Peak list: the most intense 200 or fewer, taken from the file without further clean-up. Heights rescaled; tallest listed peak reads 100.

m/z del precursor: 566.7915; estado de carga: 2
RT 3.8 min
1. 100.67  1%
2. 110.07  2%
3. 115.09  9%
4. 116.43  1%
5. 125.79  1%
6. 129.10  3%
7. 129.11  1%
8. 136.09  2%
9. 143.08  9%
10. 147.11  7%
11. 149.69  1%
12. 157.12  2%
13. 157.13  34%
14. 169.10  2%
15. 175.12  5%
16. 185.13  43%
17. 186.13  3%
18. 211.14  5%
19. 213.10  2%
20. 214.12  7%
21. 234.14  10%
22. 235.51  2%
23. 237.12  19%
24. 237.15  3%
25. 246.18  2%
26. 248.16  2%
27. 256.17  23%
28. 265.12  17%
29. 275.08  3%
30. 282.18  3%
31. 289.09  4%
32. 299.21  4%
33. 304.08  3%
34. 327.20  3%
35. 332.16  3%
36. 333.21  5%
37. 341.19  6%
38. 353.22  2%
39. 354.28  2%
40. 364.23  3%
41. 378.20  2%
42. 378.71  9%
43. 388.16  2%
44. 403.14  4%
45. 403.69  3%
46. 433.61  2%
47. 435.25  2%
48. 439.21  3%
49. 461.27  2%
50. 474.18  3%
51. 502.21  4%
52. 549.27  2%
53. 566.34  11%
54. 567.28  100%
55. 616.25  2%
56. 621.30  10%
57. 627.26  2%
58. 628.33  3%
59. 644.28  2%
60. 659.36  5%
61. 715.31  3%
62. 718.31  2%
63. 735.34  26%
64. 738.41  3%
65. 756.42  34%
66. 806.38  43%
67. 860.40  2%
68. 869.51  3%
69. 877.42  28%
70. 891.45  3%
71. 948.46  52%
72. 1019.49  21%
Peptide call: LAAAANC(+57.02)QVSK (confidence 0.99)
PTMs: carbamidomethylation on C7 | Calculated monoisotopic mass: 1131.5706 Da | Precursor error: -1.9 ppm | Share of listed intensity explained: 57% | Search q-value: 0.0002 | Observed mass: 1131.568 Da | Stretches of unproven order: none
Identified fragments:
- 147.11: y1
- 234.14: y2
- 333.21: y3
- 461.27: y4
- 621.30: y5
- 735.34: y6
- 806.38: y7
- 403.69: y7^2
- 877.42: y8
- 439.21: y8^2
- 948.46: y9
- 1019.49: y10
- 185.13: b2
- 256.17: b3
- 327.20: b4
- 129.10: y1-18
- 718.31: y6-17
- 860.40: y8-17
- 157.13: a2
- 299.21: a4
- 115.09: internal AA-28
- 143.08: internal AA
- 214.12: internal AAA
- 275.08: internal NC(+57.02)
- 289.09: internal C(+57.02)Q
- 388.16: internal C(+57.02)QV
- 403.14: internal NC(+57.02)Q
- 474.18: internal ANC(+57.02)Q
- 502.21: internal NC(+57.02)QV
- 186.13: b2 M+1

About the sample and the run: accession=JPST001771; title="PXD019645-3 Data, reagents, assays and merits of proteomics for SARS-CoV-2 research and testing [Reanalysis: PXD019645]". Conditions of this sample: material: cells. Proteins were subjected to digestion with trypsin. Mass spectrometer: Orbitrap Fusion Lumos.